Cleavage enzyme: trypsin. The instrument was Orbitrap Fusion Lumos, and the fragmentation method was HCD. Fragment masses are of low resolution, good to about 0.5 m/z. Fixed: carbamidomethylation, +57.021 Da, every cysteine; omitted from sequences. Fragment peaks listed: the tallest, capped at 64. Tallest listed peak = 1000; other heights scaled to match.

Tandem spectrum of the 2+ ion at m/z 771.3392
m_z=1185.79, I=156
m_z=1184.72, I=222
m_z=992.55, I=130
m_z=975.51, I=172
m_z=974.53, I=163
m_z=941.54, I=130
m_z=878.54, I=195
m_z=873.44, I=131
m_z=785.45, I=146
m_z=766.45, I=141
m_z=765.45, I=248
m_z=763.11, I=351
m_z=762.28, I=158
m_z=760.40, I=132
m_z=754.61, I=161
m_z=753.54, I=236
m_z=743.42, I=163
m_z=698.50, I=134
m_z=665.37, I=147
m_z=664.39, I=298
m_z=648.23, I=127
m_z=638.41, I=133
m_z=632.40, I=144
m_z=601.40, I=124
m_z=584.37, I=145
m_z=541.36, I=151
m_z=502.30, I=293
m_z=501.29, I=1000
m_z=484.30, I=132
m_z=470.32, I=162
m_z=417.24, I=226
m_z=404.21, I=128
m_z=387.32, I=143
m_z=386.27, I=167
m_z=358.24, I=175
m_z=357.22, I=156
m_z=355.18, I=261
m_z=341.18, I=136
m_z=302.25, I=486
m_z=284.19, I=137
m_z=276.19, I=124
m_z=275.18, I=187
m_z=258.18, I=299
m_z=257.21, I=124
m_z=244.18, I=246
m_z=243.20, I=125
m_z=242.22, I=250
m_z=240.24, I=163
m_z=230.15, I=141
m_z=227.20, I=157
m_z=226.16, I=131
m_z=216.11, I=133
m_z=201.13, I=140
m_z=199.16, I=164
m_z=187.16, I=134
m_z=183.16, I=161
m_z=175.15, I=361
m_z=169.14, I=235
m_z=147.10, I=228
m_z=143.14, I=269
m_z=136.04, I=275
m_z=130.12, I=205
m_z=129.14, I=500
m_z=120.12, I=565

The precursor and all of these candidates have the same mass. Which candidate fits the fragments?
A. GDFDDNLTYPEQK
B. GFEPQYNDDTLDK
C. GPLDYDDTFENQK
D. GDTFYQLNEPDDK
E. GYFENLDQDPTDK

A fits best. The number of matched b and y ions is 8 for A, 1 for B, 4 for C, 2 for D and 1 for E.

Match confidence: confident
Matched peaks:
imm F	120.12
y1-H2O	129.14
imm Y	136.04
y1	147.10
y2-H2O	257.21
y2-NH3	258.18
y2	275.18
b3-H2O	302.25
y3-H2O	386.27
y3	404.21
b4-H2O	417.24
y4-NH3	484.30
y4	501.29
y4 isotope	502.30
y5	664.39
y5 isotope	665.37
b7-NH3	760.40
parent-H2O++	762.28
y6	765.45
y6 isotope	766.45
y7	878.54
y8-H2O	974.53
y8-NH3	975.51
y8	992.55